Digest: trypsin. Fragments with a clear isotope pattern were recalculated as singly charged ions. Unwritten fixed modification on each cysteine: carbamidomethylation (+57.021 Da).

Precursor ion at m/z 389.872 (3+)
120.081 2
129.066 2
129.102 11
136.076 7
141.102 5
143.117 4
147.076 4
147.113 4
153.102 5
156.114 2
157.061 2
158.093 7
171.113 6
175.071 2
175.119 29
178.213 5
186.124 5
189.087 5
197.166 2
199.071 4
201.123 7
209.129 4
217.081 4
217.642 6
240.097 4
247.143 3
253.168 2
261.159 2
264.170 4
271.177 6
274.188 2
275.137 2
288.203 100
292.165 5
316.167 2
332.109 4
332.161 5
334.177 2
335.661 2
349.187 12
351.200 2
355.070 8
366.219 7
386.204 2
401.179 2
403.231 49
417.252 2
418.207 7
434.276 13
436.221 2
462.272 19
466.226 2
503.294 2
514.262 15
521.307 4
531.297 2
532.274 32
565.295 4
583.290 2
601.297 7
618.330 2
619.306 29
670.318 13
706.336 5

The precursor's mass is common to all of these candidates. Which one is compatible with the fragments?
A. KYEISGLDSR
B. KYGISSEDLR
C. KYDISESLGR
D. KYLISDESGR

Final answer: B, KYGISSEDLR. Totals of matched b and y ions: 2 for A, 9 for B, 2 for C and 2 for D.

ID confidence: confident
Peak identities: immonium Y = 136.076, int(GI-CO) = 143.117, int(SS-CO) = 147.076, int(SS-H2O) = 157.061, y1-NH3 = 158.093, int(GI) = 171.113, int(SS) = 175.071, y1 = 175.119, int(SE-CO) = 189.087, int(SE-H2O) = 199.071, int(IS) = 201.123, int(SE) = 217.081, a2 = 264.170, y2-NH3 = 271.177, b2-NH3 = 275.137, y2 = 288.203, b2 = 292.165, int(SED) = 332.109, b3-NH3 = 332.161, int(YGI) = 334.177, b3 = 349.187, y3-NH3 = 386.204, y3 = 403.231, a4 = 434.276, b4 = 462.272, y4-H2O = 514.262, b5-H2O = 531.297, y4 = 532.274, y5-H2O = 601.297, b6-H2O = 618.330, y5 = 619.306, y6 = 706.336